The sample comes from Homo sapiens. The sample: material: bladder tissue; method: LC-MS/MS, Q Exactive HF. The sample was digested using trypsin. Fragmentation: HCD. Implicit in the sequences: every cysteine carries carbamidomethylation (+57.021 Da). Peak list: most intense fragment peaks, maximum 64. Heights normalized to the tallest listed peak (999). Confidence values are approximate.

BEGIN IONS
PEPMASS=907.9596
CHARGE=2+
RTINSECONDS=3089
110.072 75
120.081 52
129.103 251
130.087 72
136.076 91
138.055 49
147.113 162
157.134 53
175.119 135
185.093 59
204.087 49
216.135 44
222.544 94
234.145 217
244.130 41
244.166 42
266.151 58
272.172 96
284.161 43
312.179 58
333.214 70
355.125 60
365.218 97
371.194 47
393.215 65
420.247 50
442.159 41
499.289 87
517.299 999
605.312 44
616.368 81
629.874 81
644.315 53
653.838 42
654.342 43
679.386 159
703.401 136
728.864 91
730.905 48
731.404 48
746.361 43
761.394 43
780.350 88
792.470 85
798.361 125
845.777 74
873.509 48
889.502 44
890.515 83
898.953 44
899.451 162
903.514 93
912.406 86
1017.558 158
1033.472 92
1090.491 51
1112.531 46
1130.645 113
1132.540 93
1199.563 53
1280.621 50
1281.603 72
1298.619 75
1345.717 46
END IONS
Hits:
1. [Gln->pyro-Glu]-QQDSDKLNSLSVPSVSK | 0.99
Elemental formula: C76H127N21O30
Mass error: -0.6 ppm
Bonds covered: 13 of 16
From protein: Guided entry of tail-anchored proteins factor CAMLG (CAMLG, P49069)
Location: 67-83
Protein's organism: Homo sapiens
Precursor neutral mass: 1813.905 Da
Order taken from the database: Q1-D3, S9-L10
Ions assigned: 147.113: y1, 234.145: y2, 333.214: y3, 420.247: y4, 517.299: y5, 616.368: y6, 703.401: y7, 903.514: y9, 1017.558: y10, 1130.645: y11, 629.874: y12²⁺, 730.905: y14²⁺, 355.125: b3, 442.159: b4, 798.361: b7, 912.406: b8, 1112.531: b10, 1199.563: b11, 1298.619: b12, 129.103: y1-H2O, 130.087: y1-NH3, 216.135: y2-H2O, 499.289: y5-H2O, 780.350: b7-H2O, 1280.621: b12-H2O, 1281.603: b12-NH3, 898.953: p-H2O²⁺, 899.451: p-NH3²⁺, 185.093: internal PS, 244.130: internal DK, 266.151: internal SVP-H2O, 284.161: internal SVP, 371.194: internal SVPS, 731.404: y14²⁺ isotope